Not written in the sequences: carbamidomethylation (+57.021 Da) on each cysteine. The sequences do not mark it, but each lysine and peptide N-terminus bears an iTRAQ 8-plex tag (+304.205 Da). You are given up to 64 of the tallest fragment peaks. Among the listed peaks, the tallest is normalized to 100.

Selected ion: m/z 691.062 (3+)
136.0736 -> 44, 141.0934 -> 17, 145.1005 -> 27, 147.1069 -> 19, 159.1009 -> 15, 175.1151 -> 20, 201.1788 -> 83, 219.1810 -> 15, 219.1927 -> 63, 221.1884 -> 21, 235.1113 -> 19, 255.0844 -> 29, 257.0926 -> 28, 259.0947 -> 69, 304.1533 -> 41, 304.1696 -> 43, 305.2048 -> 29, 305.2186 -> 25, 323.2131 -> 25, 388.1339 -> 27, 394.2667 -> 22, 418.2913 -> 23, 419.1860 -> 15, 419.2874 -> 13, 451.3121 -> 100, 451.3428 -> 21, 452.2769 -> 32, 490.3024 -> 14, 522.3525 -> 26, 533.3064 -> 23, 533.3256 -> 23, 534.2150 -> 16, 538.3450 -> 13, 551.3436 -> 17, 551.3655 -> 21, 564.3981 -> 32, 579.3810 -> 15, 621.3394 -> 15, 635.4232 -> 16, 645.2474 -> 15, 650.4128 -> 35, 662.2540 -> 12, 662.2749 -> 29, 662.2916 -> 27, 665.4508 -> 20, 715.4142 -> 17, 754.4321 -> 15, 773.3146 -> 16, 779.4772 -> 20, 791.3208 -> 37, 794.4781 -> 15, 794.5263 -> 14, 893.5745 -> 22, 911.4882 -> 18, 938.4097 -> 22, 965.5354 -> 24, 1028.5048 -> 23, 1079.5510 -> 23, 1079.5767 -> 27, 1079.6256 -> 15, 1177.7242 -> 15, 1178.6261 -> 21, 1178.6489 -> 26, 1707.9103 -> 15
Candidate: FVVENAN[+0.9840]VVETIK
Confidence: 65%
Next best: FVVEN[+0.9840]ANVVETIK (confidence 30%)
What each peak is, taking the likeliest candidate: y1 = 451.31 | y2 = 564.40 | y3 = 665.45 | y4 = 794.48 | y5 = 893.57 | b1 = 452.28 | b2 = 551.34 | b3 = 650.41 | b7 = 1079.58 | b8 = 1178.63 | b2-18 = 533.33

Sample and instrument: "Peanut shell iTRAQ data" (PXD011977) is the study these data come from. Organism of origin: Arachis hypogaea. Sample details: run type: fraction series; material: shell; extract: high-pH reversed-phase peptide fraction; itraq channels: mixed treatment conditions. Enzymatic digestion was performed using trypsin. Mass spectrometer: TripleTOF 5600.